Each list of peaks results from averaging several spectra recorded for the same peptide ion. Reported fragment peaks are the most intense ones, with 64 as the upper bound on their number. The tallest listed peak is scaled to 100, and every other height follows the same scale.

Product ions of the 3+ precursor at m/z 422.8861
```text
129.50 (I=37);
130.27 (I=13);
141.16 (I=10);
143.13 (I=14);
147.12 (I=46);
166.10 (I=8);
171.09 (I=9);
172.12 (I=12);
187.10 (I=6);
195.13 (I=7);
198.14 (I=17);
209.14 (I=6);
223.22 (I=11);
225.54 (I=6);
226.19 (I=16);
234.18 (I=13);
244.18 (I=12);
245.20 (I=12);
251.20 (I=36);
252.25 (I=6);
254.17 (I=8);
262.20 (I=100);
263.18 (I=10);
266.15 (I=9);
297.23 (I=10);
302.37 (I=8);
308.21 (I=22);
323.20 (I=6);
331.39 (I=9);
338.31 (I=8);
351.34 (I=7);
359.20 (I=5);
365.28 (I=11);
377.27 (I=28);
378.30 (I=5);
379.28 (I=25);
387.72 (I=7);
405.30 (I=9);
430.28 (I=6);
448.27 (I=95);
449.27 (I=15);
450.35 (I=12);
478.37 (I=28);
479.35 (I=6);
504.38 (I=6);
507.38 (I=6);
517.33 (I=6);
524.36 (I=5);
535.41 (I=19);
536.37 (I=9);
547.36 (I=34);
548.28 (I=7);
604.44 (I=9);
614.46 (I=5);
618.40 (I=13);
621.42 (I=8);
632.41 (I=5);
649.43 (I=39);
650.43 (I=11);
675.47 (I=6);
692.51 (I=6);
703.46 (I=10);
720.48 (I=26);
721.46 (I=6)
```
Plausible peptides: {"LHGAVGNAVADDK": 0.99}
Formula: C53H87N17O19
Monoisotopic mass: 1265.6364 Da
Order taken from the database: L1-H2
Matched peaks: 262.20 y2 | 448.27 y4 | 147.12 y1 | 649.43 b7 | 251.20 b2 | 547.36 y5 | 478.37 b5 | 377.27 y3 | 720.48 b8 | 379.28 b4 | 308.21 b3 | 535.41 b6 | 449.27 y4 iso1 | 618.40 y6 | 245.20 y2-NH3 | 244.18 y2-H2O | 650.43 b7 iso1 | 223.22 a2 | 536.37 b6 iso1 | 548.28 y5 iso1 | 721.46 b8 iso1 | 430.28 y4-H2O | 479.35 b5 iso1 | 517.33 b6-H2O | 632.41 b7-NH3 | 359.20 y3-H2O | 378.30 y3 iso1

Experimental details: The sample analysed here came from Zea mays. Peptides were fragmented with HCD. MS2 resolution: low (0.5 m/z tolerance).